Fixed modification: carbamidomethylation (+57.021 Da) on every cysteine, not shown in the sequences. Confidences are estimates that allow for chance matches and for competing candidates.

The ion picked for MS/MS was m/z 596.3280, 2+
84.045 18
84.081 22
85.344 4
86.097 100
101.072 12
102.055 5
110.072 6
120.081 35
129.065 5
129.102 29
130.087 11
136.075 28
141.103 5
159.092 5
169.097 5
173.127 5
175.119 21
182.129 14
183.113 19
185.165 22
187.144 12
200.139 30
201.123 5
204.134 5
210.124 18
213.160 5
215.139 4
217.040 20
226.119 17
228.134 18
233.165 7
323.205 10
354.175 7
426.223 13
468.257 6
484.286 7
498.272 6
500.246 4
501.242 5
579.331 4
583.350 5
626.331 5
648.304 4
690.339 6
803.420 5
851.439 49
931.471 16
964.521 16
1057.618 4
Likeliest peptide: QVIPQQFFGK [99%]
Mods: none | Molecular formula: C57H86N14O14 | Calculated monoisotopic mass: 1190.6448 Da | Share of listed intensity explained: 66% | Source protein: RNA methyltransferase (IGS65_000165, A0AAX1K2E2) | Location: 94-103 | Residues the ladder does not order: Q1-V2, P4-Q5, G9-K10
Explained peaks: {"immonium L/I": 86.097, "y7": 851.439, "immonium F": 120.081, "a2": 200.139, "y1-H2O": 129.102, "internal VI-CO": 185.165, "immonium K-NH3": 84.081, "b2-H2O": 210.124, "b2": 228.134, "immonium Q-NH3": 84.045, "internal PQ": 226.119, "y8": 964.521, "y7²⁺": 426.223, "a1": 101.072, "y1-NH3": 130.087, "b3-H2O": 323.205, "internal PQQ": 354.175, "y4": 498.272, "y2": 204.134, "internal PQQF": 501.242, "y5": 626.331, "internal VI": 213.160}

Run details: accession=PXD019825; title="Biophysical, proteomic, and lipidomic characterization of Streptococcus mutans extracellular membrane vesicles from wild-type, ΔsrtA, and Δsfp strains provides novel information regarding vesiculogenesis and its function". The sample originates from Streptococcus mutans serotype C. The sample: material: cytoplasmic membrane; medium: Terleckyj defined medium; genotype: srtA deletion. Proteins were proteolysed with trypsin. Run on Q Exactive HF.